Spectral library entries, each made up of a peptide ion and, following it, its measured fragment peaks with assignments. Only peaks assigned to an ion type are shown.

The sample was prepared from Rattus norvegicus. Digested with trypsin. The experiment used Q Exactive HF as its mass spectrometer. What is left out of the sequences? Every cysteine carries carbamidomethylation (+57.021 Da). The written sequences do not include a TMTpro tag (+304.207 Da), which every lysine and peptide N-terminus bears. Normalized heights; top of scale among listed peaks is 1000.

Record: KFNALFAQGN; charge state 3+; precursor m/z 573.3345
(120.0807, 398) Imm-F / (173.0555, 193) y2-NH3 / (186.0871, 22) int NA / (190.0821, 108) y2 / (191.1178, 27) int FA-CO / (200.1029, 54) int AQ
(219.1126, 23) int FA / (300.1299, 61) y3-H2O / (301.1142, 42) y3-NH3 / (305.2144, 37) cleaved tag / (318.1407, 22) y3 / (737.5164, 64) b1
(884.5840, 49) b2 / (998.6277, 365) b3 / (1041.6694, 233) a4 / (1069.6642, 1000) b4 / (1154.7535, 258) a5 / (1182.7483, 923) b5
(1301.8220, 130) a6 / (1329.8171, 344) b6 / (1400.8546, 107) b7
Certainty: 99%

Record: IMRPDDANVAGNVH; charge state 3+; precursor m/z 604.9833
(110.0712, 737) Imm-H / (156.0767, 1000) y1 / (255.1452, 86) y2 / (305.2144, 112) cleaved tag / (418.2984, 104) b1 / (426.2094, 32) y4
(497.2463, 35) y5 / (688.4139, 72) b3-NH3 / (917.5199, 103) b5 / (1032.5465, 171) b6 / (1103.5837, 48) b7 / (1200.6028, 69) b8-NH3
(1217.6263, 454) b8 / (1288.7003, 192) a9 / (1316.6954, 280) b9 / (1359.7355, 32) a10 / (1387.7325, 239) b10 / (1416.7570, 33) a11
(1444.7539, 527) b11 / (1530.8016, 202) a12 / (1541.7734, 55) b12-NH3 / (1558.7939, 800) b12
Certainty: 99%

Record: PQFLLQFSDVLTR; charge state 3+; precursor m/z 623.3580
(120.0806, 604) Imm-F / (175.1187, 91) y1 / (242.1497, 108) int LQ / (259.1398, 38) y2-NH3 / (276.1665, 42) y2 / (302.1345, 23) int SDV
(305.2142, 85) cleaved tag / (350.1346, 31) int FSD / (372.2238, 24) y3-NH3 / (389.2185, 22) int QFL / (389.2505, 63) y3 / (488.3186, 225) y4
(502.3304, 73) a2 / (530.3253, 711) b2 / (603.3455, 94) y5 / (649.3986, 202) a3 / (677.3937, 1000) b3 / (690.3778, 310) y6
(762.4824, 65) a4 / (790.4775, 504) b4 / (837.4455, 206) y7 / (903.5612, 49) b5 / (947.4930, 27) y8-H2O / (948.4843, 80) y8-NH3
(965.5042, 123) y8 / (1031.6201, 29) b6
Certainty: 99%